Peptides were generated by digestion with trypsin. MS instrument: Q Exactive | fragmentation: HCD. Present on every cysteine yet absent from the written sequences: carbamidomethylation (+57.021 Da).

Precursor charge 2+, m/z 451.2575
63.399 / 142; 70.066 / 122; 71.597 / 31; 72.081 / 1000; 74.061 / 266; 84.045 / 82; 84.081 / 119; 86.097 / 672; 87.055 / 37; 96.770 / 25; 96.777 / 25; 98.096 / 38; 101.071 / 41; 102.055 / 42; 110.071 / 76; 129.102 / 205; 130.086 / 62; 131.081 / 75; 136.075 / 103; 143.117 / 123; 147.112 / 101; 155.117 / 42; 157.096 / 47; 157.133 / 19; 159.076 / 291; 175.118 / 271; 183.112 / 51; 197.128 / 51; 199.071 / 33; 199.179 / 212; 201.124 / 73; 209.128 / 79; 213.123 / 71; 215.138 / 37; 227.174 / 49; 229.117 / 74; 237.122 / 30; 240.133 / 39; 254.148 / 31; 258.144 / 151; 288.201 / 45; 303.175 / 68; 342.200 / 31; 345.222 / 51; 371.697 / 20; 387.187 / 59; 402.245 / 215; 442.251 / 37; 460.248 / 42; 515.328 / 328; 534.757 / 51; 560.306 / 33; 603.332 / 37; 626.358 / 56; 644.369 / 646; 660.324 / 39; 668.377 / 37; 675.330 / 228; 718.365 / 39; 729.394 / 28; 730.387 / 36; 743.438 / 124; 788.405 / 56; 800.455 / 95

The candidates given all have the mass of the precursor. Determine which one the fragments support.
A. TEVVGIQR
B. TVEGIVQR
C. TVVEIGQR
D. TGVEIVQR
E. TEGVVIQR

D = TGVEIVQR.

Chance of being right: 0.99
Ion assignments:
mz,ion
175.118,y1
303.175,y2
402.245,y3
515.328,y4
644.369,y5
743.438,y6
800.455,y7
159.076,b2
258.144,b3
387.187,b4
626.358,y5-H2O
240.133,b3-H2O
74.061,a1
131.081,a2
442.251,parent-H2O++
129.102,internal GV-CO
157.096,internal GV
201.124,internal VE-CO
229.117,internal VE
342.200,internal VEI
72.081,immonium V
84.045,immonium E-H2O
86.097,immonium L/I
101.071,immonium Q
102.055,immonium E